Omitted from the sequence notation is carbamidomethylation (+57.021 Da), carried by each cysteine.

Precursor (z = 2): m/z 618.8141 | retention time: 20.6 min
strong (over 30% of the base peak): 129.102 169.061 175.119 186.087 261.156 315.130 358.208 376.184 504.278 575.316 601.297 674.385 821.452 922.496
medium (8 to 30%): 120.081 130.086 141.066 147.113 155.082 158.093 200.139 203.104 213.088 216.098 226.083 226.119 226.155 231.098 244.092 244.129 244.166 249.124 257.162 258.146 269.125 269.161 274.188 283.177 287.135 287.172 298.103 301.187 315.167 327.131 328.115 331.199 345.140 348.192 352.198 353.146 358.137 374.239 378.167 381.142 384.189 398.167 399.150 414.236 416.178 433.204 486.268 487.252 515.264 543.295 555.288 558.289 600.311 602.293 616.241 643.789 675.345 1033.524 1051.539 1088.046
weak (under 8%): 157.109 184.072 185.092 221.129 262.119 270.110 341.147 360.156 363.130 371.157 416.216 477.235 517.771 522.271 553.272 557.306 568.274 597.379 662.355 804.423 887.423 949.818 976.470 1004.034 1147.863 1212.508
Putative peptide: ANETFVAKDNK
Confidence: near certain
Chemical formula: C53H85N15O19
Mass error: -0.8 ppm
Matched intensity: 62%
Source protein: Four and a half LIM domains protein 1 (FHL1, Q13642)
Neutral mass: 1235.614 Da
Residues whose order the peaks leave open: A1-N2
Ion assignments: y1 147.113, y2 261.156, y3 376.184, y4 504.278, y5 575.316, y6 674.385, y7 821.452, y8 922.496, y9 1051.539, b2 186.087, b3 315.130, b4 416.178, b9 976.470, y1-H2O 129.102, y1-NH3 130.086, y2-NH3 244.129, y4-H2O 486.268, y4-NH3 487.252, y5-H2O 557.306, y5-NH3 558.289, y7-NH3 804.423, y9-H2O 1033.524, b2-NH3 169.061, b3-NH3 298.103, b4-H2O 398.167, b4-NH3 399.150, a2 158.093, a3 287.135, internal-AK 200.139, internal-ET-CO 203.104, internal-ET-H2O 213.088, internal-NE-CO 216.098, internal-TF-CO 221.129, internal-NE-H2O 226.083, internal-ET 231.098, internal-NE 244.092, internal-TF 249.124, internal-AKD 315.167, internal-NET-H2O 327.131, internal-NET 345.140, internal-TFV 348.192, internal-ETF-H2O 360.156, internal-ETF 378.167, internal-VAKD 414.236, internal-ETFV 477.235, Imm-F 120.081

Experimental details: Material from Homo sapiens was analysed. Sample details: clinical group: histologically normal; time: adult; material: gallbladder; extract: basic reversed-phase peptide fractionation; method: basic reversed-phase fractionation, LTQ Orbitrap Elite; fraction: 15. Fragmentation method: HCD.